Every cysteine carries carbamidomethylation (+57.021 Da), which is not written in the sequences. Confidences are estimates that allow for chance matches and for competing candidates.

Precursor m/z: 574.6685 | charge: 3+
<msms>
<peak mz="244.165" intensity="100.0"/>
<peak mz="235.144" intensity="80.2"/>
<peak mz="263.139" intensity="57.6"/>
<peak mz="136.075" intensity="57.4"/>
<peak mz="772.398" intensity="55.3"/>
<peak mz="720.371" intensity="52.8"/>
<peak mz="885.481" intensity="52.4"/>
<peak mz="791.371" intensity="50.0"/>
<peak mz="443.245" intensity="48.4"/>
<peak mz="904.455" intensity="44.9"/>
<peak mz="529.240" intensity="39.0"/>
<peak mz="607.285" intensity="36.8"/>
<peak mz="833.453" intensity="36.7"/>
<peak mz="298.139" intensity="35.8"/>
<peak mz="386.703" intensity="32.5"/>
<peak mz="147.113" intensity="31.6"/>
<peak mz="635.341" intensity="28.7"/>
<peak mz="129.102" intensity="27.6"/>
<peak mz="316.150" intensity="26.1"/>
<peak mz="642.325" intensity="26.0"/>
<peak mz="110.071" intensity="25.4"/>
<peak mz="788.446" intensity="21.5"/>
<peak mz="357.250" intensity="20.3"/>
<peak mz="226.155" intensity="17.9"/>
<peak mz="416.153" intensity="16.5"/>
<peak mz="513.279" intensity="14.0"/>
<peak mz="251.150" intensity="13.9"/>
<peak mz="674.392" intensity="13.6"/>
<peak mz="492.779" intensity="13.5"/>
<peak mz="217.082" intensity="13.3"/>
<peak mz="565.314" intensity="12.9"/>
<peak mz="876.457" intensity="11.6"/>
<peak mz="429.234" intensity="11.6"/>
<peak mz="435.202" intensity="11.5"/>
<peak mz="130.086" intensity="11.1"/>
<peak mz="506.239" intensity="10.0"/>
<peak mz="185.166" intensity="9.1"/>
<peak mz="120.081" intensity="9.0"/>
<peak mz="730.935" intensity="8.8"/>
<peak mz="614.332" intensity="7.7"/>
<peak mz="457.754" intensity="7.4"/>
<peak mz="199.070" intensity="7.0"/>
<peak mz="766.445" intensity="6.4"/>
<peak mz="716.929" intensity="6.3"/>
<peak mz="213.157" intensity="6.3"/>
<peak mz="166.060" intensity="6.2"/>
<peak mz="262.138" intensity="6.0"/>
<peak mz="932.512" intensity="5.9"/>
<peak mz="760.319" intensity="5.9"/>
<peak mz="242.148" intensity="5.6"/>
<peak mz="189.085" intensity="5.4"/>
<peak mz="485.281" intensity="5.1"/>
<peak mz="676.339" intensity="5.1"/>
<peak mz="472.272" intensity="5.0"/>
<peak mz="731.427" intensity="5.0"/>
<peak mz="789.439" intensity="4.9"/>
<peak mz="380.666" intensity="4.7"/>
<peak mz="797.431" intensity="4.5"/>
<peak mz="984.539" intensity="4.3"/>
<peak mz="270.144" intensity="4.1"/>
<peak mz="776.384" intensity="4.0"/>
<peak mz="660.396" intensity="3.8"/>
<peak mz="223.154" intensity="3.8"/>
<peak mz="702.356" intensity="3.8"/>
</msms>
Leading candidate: IVRPDESIRPALIDK, fairly high, 90%
Modifications: none | Precursor mass error: +0.1 ppm | Bond coverage: 5 of 14 | Species: Bacteroides intestinalis | Residues the ladder does not order: I1-V2, R3-S7, I8-L12
Fragment ions:
* 147.113 = y1
* 262.138 = y2
* 213.157 = b2
* 797.431 = b7
* 674.392 = b12^2
* 730.935 = b13^2
* 788.446 = b14^2
* 129.102 = y1-H2O
* 130.086 = y1-NH3
* 185.166 = a2
Probable second peptide in the scan: YVIHYDIPK, charge 2, m/z 574.31; its peaks: y2 244.165, b2 263.139, y3 357.250, b4 513.279, y5 635.341, y6 772.398, b6 791.371, y7 885.481, b7 904.455

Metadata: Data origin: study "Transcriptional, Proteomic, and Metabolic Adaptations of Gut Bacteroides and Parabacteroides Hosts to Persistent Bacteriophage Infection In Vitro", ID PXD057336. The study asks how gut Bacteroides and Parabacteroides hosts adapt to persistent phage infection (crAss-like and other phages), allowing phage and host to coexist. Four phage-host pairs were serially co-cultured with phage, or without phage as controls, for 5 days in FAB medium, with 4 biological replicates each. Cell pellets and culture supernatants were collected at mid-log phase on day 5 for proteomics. Digestion enzyme: trypsin. Measured on Orbitrap Exploris 480 (HCD).